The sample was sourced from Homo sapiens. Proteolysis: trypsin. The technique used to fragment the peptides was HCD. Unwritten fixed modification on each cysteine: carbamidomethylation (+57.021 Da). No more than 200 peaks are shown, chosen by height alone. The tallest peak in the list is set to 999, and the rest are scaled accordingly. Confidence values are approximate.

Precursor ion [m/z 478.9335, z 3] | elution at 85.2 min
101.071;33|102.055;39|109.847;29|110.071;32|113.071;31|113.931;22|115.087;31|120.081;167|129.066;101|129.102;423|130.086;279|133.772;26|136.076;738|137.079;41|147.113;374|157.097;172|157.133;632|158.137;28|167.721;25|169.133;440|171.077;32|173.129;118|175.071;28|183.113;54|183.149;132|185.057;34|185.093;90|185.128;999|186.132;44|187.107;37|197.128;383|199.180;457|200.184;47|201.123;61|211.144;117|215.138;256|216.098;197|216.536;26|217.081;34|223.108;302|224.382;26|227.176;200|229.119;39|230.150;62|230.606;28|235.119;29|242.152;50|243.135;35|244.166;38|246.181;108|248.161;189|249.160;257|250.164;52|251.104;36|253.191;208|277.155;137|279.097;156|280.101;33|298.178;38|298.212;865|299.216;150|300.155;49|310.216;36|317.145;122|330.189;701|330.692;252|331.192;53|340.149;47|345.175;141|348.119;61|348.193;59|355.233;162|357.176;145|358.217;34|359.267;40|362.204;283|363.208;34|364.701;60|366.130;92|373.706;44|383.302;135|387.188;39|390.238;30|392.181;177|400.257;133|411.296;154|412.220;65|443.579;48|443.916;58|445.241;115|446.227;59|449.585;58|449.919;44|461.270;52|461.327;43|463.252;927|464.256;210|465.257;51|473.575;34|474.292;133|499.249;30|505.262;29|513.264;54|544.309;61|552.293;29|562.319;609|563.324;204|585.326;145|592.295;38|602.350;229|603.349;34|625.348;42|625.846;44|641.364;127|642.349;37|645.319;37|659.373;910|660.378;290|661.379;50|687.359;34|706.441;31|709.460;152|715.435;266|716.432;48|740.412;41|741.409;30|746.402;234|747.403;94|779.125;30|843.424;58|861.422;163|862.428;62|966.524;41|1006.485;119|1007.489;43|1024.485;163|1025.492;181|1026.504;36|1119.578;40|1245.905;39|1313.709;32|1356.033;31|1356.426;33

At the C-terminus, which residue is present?
Lysine, K.

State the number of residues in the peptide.
13 amino acid residues.

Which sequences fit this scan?
IAIIYDSPVTNTK
P(correct): 99%

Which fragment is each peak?
147.113,y1
248.161,y2
362.204,y3
463.252,y4
562.319,y5
659.373,y6
330.189,y6++
746.402,y7
373.706,y7++
861.422,y8
1024.485,y9
185.128,b2
298.212,b3
411.296,b4
129.102,y1-H2O
130.086,y1-NH3
230.150,y2-H2O
345.175,y3-NH3
445.241,y4-H2O
446.227,y4-NH3
544.309,y5-H2O
641.364,y6-H2O
642.349,y6-NH3
364.701,y7-H2O++
843.424,y8-H2O
1006.485,y9-H2O
1119.578,y10-H2O
157.133,a2
383.302,a4
157.097,SP-CO internal
169.133,PV-CO internal
173.129,VT-CO internal
183.113,VT-H2O internal
185.093,SP internal
197.128,PV internal
199.180,II-CO internal
201.123,VT internal
216.098,TN internal
227.176,II internal
249.160,IY-CO internal
251.104,YD-CO internal
277.155,IY internal
279.097,YD internal
298.178,PVT internal
317.145,TNT internal
348.119,YDS-H2O internal
366.130,YDS internal
390.238,IIY internal
392.181,IYD internal
412.220,PVTN internal
505.262,IIYD internal
513.264,PVTNT internal
136.076,immonium Y
137.079,immonium Y M+1
158.137,a2 M+1
186.132,b2 M+1
200.184,II-CO internal M+1
250.164,IY-CO internal M+1
280.101,YD internal M+1
299.216,b3 M+1
330.692,y6++ M+1
331.192,y6++ M+2
363.208,y3 M+1
464.256,y4 M+1
465.257,y4 M+2
563.324,y5 M+1
660.378,y6 M+1
661.379,y6 M+2
747.403,y7 M+1
862.428,y8 M+1
1007.489,y9-H2O M+1
1025.492,y9 M+1
1026.504,y9 M+2

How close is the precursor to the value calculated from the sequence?
Calculated m/z: 478.9328; error: +1.4 ppm.

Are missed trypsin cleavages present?
No missed sites.

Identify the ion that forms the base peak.
At m/z 185.128: b2, corresponding to the first 2 residues (IA), charge 1+.